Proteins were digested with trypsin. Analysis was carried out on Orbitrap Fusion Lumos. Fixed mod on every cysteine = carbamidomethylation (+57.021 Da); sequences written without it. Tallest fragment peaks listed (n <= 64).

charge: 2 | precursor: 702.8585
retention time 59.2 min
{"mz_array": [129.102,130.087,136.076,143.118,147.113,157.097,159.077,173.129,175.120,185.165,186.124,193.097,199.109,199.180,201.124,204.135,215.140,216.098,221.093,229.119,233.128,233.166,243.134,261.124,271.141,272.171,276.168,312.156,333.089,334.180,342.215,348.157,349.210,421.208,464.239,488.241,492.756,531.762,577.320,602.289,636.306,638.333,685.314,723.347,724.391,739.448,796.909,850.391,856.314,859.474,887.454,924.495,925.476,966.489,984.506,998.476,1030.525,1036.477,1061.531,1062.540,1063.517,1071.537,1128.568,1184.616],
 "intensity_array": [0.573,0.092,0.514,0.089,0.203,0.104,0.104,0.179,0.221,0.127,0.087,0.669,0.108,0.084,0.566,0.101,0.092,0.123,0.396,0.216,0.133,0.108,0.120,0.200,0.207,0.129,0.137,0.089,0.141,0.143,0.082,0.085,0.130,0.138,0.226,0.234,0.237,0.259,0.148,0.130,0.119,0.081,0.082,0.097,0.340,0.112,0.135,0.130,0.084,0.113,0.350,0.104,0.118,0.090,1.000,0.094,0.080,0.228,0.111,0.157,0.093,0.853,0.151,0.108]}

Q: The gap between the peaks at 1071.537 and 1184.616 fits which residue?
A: The spacing of 113.079 matches leucine or isoleucine (L/I), whose residue mass is 113.084.

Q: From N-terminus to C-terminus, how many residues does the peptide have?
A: 12 residues in total.

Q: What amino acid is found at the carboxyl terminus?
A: K = lysine.

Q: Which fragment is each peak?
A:
y1-H2O: 129.102
y1-NH3: 130.087
Imm-Y: 136.076
y1: 147.113
internal IS-CO: 173.129
a2: 193.097
internal IS: 201.124
b2: 221.093
internal IN(+0.98): 229.119
internal PY-CO: 233.128
internal PY: 261.124
b3: 334.180
internal SPY: 348.157
y3: 349.210
b4: 421.208
y4: 464.239
y8 2+: 492.756
y5: 577.320
internal PYFIN(+0.98): 636.306
y6: 724.391
y7: 887.454
y8-H2O: 966.489
y8: 984.506
y9: 1071.537
y10: 1184.616

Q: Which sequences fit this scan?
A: GYISPYFIN(+0.98)TTK (confident)

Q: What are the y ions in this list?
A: y1, y3, y4, y5, y6, y7, y8, y9 and y10.